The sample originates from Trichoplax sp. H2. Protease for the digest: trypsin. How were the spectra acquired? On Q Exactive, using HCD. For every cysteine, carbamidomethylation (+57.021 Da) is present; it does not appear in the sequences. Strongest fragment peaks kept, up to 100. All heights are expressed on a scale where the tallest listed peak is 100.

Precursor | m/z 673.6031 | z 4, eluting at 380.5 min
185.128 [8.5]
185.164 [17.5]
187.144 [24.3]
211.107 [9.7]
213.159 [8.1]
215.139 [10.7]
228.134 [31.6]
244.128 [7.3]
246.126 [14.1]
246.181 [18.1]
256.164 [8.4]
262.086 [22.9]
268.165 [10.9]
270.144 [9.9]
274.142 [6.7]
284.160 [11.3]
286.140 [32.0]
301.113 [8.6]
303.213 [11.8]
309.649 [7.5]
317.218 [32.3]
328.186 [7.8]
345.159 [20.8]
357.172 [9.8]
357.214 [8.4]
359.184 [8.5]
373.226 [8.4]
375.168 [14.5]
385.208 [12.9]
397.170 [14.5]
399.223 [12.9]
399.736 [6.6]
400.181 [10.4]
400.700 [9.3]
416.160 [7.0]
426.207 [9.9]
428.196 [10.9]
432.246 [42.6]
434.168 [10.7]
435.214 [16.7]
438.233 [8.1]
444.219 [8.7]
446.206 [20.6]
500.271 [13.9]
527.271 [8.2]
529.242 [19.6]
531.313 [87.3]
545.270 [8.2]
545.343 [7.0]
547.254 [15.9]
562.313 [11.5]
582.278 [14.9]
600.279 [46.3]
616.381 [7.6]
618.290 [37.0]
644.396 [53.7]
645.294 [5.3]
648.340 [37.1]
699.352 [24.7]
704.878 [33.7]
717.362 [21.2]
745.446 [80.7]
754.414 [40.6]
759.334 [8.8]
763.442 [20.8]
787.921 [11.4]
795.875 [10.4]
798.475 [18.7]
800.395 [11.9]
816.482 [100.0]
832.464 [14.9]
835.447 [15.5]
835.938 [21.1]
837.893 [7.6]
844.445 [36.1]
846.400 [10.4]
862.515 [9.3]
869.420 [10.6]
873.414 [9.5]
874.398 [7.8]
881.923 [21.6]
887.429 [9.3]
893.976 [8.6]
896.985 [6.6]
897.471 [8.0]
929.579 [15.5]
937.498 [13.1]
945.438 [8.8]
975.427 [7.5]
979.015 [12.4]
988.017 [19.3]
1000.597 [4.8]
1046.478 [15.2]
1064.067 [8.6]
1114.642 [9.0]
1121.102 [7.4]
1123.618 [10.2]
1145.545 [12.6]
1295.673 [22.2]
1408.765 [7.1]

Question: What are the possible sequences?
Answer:
* TATCLAVTSVNSEDKNALATLVDAVK: 99%

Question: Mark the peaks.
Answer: y8 (816.482); y5 (531.313); y7 (745.446); y6 (644.396); b6-H2O (600.279); y4 (432.246); y25^4+ (648.340); b6 (618.290); y16^2+ (844.445); y3 (317.218); int(VDA) (286.140); b7-H2O (699.352); int(TL-CO) (187.144); int(TC) (262.086); y25^2+ (1295.673); b17^2+ (881.923); b7 (717.362); y16-NH3^2+ (835.938); int(CLA) (345.159); int(ATCL) (446.206); b5-H2O (529.242); y19^2+ (988.017); y8-H2O (798.475); y2 (246.181); int(LV-CO) (185.164); b5 (547.254); y16-H2O^2+ (835.447); int(TCL) (375.168); y18^2+ (937.498); int(VDAV) (385.208); int(LVDA) (399.223); y19-H2O^2+ (979.015); b8-H2O (800.395); int(TL) (215.139); b4 (434.168); b16^2+ (846.400); b17-NH3^2+ (873.414); b9-H2O (887.429); y11 (1114.642); y21-H2O^2+ (1064.067); y17^2+ (893.976); int(LA) (185.128); int(ALAT) (357.214); y7^2+ (373.226); int(ALA) (256.164); int(LV) (213.159); int(LVD) (328.186); b16-NH3^2+ (837.893); y22-NH3^2+ (1121.102); int(DK) (244.128); b4-H2O (416.160); b3 (274.142); y8-H2O^2+ (399.736); y10 (1000.597)
Likely also present: LNEGVVIGDGGFVFALEKR [z=3] - b2 (228.134); y2 (303.213); y4 (545.343); y5 (616.381); y6 (763.442); y7 (862.515); b9 (897.471); y10 (1123.618); y13 (1408.765)